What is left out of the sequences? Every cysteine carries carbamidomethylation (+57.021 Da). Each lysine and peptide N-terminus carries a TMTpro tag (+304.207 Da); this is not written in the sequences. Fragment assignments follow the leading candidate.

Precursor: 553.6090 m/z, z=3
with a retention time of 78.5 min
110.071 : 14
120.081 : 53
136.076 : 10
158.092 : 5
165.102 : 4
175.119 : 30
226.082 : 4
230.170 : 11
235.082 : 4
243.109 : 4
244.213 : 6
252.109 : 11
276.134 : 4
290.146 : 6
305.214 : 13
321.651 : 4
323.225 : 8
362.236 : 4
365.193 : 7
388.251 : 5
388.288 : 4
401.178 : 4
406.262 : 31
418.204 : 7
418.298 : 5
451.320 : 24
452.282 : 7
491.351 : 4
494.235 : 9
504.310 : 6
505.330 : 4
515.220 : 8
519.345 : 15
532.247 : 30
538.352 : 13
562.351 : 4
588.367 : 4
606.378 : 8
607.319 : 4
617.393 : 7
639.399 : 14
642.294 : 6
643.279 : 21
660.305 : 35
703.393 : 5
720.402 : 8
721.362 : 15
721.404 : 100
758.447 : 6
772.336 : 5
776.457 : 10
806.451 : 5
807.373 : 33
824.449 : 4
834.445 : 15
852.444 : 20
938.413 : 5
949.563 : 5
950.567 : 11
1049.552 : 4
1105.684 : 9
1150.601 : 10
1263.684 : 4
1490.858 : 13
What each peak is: {"y1 +R": 175.119, "y2 +D": 290.146, "y3 +Q": 418.204, "y4 +N": 532.247, "y5 +Q": 660.305, "y6 +F": 807.373, "y7 +M": 938.413, "b1 +T": 406.262, "b2 +I": 519.345, "b3 +S": 606.378, "b4 +D": 721.404, "b5 +M": 852.444, "y1-NH3": 158.092, "y3-NH3": 401.178, "y4-NH3": 515.220, "y5-H2O": 642.294, "y5-NH3": 643.279, "y5-H2O 2+": 321.651, "b3-H2O": 588.367, "b4-H2O": 703.393, "a2": 491.351, "a5": 824.449, "internal-QN": 243.109, "internal-FQ": 276.134, "F immonium": 120.081, "tag ion": 305.214}
Peptide: TISDMFQNQDR, probability 0.99
PTMs: only the fixed ones; Elemental formula: C63[13C]7H112N18[15N]2O24S; Calculated monoisotopic mass: 1657.8055 Da; Precursor mass error: -0.2 ppm; Bonds covered: 10 of 10; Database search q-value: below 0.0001; Taxon: Mus musculus; Observed mass: 1657.805 Da

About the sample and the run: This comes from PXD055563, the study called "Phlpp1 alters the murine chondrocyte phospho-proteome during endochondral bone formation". The analysed material came from Mus musculus. Recorded for this sample: material: chondrocytes; extract: total protein (unenriched); fraction: 05. Cleaved with trypsin. Acquisition was done on Orbitrap Fusion Lumos.